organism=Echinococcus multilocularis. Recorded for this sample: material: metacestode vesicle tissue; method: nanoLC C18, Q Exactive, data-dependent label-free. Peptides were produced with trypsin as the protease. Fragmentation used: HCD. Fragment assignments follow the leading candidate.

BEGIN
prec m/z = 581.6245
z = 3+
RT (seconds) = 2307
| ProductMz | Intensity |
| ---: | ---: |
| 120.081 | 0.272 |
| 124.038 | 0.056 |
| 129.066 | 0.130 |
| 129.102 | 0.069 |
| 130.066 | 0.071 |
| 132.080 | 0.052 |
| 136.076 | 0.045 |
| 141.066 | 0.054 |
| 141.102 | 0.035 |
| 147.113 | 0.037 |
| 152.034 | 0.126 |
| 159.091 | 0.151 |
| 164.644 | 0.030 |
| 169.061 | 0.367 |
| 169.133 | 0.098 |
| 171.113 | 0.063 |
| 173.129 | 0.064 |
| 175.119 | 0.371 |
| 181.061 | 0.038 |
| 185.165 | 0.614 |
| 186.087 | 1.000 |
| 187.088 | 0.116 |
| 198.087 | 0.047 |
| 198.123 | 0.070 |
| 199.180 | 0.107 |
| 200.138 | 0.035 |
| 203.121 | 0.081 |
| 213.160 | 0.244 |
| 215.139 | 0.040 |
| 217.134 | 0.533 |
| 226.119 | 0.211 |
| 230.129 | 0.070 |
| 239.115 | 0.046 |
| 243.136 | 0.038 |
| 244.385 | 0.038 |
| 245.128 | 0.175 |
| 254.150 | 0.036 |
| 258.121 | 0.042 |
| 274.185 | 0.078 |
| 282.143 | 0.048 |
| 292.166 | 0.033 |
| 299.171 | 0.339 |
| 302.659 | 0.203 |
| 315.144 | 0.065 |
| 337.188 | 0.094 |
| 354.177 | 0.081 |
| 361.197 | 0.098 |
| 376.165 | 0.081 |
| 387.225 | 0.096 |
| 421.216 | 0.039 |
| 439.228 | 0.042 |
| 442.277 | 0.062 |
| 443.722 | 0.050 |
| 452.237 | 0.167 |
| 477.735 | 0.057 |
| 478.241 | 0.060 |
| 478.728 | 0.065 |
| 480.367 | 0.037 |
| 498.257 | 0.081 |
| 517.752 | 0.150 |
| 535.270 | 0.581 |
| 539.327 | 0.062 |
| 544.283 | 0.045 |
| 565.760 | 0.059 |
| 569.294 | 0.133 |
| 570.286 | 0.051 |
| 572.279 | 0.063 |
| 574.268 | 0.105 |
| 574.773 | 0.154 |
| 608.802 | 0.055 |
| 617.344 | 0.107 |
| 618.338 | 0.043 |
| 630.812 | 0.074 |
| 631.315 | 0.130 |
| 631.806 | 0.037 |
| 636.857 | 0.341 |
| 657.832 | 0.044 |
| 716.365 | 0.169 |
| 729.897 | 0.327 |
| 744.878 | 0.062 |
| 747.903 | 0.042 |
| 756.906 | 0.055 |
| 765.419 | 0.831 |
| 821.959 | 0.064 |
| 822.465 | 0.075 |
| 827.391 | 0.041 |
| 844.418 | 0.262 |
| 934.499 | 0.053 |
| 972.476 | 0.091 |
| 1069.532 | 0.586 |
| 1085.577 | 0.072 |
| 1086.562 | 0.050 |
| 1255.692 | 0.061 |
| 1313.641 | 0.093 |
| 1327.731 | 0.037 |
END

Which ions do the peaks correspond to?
{"175.119": "y1", "361.197": "y2", "498.257": "y3", "569.294": "y4", "716.365": "y5", "844.418": "y6", "972.476": "y7", "1069.532": "y8", "535.270": "y8^2", "608.802": "y9^2", "1313.641": "y10", "186.087": "b2", "299.171": "b3", "827.391": "y6-NH3", "169.061": "b2-NH3", "282.143": "b3-NH3", "354.177": "internal PQQ", "572.279": "internal PQQFA", "120.081": "imm(F)", "159.091": "imm(W)"}

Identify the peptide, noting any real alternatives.
GQLMPFPQQFAHWR
Certainty: very high, 99%

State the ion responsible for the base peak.
The peak at m/z 186.087 is b2: the first 2 residues (GQ), charge 1+.